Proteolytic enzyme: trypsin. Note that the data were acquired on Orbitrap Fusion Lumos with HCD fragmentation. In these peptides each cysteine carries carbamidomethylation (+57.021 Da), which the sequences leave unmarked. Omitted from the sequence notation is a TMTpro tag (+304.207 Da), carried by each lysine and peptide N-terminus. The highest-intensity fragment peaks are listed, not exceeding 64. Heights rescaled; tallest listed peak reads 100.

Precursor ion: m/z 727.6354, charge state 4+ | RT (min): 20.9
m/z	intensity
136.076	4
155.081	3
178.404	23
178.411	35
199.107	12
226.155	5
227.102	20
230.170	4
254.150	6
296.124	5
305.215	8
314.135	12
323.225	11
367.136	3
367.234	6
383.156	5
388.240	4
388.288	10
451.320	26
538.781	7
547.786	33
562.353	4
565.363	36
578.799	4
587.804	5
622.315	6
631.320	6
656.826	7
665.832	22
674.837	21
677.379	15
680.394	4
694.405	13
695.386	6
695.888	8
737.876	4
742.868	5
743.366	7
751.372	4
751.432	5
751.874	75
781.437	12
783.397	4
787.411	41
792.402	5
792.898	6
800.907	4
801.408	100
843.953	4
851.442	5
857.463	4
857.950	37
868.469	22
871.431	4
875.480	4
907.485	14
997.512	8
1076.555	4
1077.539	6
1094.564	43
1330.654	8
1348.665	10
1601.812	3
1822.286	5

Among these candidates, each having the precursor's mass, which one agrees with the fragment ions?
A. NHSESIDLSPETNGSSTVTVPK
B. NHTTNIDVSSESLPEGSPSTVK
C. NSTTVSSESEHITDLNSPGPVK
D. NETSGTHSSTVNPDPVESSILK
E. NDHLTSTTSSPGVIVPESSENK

E, namely NDHLTSTTSSPGVIVPESSENK. Compare the matched b and y ions: 1 for A, 2 for B, 2 for C, 2 for D and 17 for E.

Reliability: 99%
Annotated peaks: 801.408 b13++, 751.874 b12++, 1094.564 y7+, 857.950 b14++, 565.363 y2+, 547.786 y7++, 451.320 y1+, 665.832 b10-H2O++, 868.469 y5+, 674.837 b10++, 227.102 internal-PE, 677.379 y3-NH3+, 907.485 b15++, 694.405 y3+, 314.135 internal-PES, 199.107 internal-PE-CO, 781.437 y4+, 1348.665 b10+, 1330.654 b10-H2O+, 305.215 intact tag, 997.512 y6+, 743.366 b12-NH3++, 538.781 y7-H2O++, 367.234 internal-PGVI, 254.150 internal-PGV, 622.315 b9-H2O++, 1077.539 y7-NH3+, 792.898 b13-NH3++, 631.320 b9++, 587.804 b8++, 792.402 b13-H2O++, 851.442 y5-NH3+, 742.868 b12-H2O++, 296.124 internal-PES-H2O, 578.799 b8-H2O++, 1076.555 y7-H2O+, 155.081 internal-PG, 1601.812 b13+